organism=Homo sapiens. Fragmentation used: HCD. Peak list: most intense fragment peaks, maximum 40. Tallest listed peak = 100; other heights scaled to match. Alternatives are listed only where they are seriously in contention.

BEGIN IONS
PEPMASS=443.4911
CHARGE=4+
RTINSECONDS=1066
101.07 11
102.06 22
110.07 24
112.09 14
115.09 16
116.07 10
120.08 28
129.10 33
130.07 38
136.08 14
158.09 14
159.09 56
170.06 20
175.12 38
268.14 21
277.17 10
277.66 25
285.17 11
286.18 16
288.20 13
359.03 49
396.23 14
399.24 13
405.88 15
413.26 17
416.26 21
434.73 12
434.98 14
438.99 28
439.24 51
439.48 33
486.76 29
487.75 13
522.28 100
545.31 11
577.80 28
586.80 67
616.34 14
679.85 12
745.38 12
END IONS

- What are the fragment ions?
  522.28: y9(2+)
586.80: y10(2+)
159.09: immonium W
439.24: precursor-NH3(4+)
175.12: y1
439.48: precursor-NH3(4+) isotope
486.76: y8(2+)
438.99: precursor-H2O(4+)
577.80: y10-H2O(2+)
102.06: immonium E
416.26: y3
268.14: b2-NH3
413.26: b3
158.09: y1-NH3
616.34: y5
396.23: b3-NH3
112.09: immonium R-NH3
288.20: y2
679.85: y11(2+)
745.38: y6
101.07: a1
545.31: y4
285.17: b2

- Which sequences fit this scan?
  QRKWEAAREAEQLR 99%

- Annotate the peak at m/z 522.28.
  The peak at m/z 522.28 is y9(2+): the last 9 residues (AAREAEQLR), charge 2+.